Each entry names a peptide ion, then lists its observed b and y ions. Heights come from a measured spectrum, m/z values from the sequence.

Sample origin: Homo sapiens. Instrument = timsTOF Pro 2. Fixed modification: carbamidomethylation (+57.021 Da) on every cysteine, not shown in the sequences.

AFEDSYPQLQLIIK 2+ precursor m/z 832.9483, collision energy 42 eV
260.197	448	y2
348.155	600	b3
373.281	340	y3
463.182	546	b4
486.365	497	y4
550.214	521	b5
614.424	566	y5
713.278	517	b6
727.508	566	y6
810.330	428	b7
855.566	423	y7
952.619	999	y8
1051.473	133	b9
1115.682	433	y9
1202.714	526	y10
1317.741	285	y11
1446.784	123	y12

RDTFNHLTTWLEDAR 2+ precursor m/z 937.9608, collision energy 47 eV
272.135	656	b2
361.183	999	y3
634.294	562	b5
884.437	882	b7
1104.568	211	y9
1514.739	367	b12
1629.766	476	b13

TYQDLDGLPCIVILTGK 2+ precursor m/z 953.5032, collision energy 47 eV
265.118	702	b2
305.182	778	y3
531.350	999	y5
621.288	481	b5
736.315	49	b6
793.336	362	b7
906.420	497	b8
1000.586	275	y9
1170.692	421	y11
1285.718	437	y12

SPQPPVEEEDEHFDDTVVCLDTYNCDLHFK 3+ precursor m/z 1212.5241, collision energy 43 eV
313.151	600	b3
410.203	330	b4
431.240	606	y3
544.324	399	y4
659.351	367	y5
735.367	505	b7
793.342	330	y12²⁺
876.355	48	b15²⁺
892.411	999	y14²⁺
933.425	839	y7
1025.948	537	b18²⁺
1096.488	335	y8
1108.479	792	b10
1131.496	505	y18²⁺
1197.536	351	y9
1220.018	595	b21²⁺
1237.522	441	b11
1312.563	48	y10
1585.677	441	y12
1662.211	850	y27²⁺

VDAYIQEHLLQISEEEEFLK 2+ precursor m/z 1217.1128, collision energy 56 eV
260.197	999	y2
407.265	655	y3
449.203	891	b4
536.308	302	y4
562.287	613	b5
665.350	372	y5
690.346	198	b6
923.436	283	y7
956.447	259	b8
1010.468	231	y8
1069.531	179	b9

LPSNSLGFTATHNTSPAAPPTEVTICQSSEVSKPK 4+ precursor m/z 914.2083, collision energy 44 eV
244.166	669	y2
372.261	424	y3
459.293	47	y4
499.251	471	b5
575.282	481	y10²⁺
670.833	497	b13²⁺
731.882	711	y13²⁺
764.873	612	b15²⁺
796.403	350	y14²⁺
813.400	748	b16²⁺
816.425	314	b8
861.468	439	y8
884.437	403	b18²⁺
895.454	267	y16²⁺
917.473	424	b9
943.980	999	y17²⁺
989.526	120	y9
1063.544	398	y20²⁺
1107.060	523	y21²⁺
1149.557	382	y10

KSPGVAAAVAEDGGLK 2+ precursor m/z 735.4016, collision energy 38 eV
374.240	380	y4
469.277	967	b5
489.267	741	y5
540.314	670	b6
618.309	999	y6
689.346	644	y7
781.457	928	b9
788.415	986	y8
852.494	767	b10
859.452	470	y9
930.489	451	y10
1001.526	483	y11
1100.595	586	y12
1157.616	226	y13
1210.606	535	b14
1254.669	387	y14

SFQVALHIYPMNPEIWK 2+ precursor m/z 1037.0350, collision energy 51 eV
333.192	999	y2
363.166	782	b3
646.356	527	b6
672.372	542	y5
1014.508	449	y8
1177.571	480	y9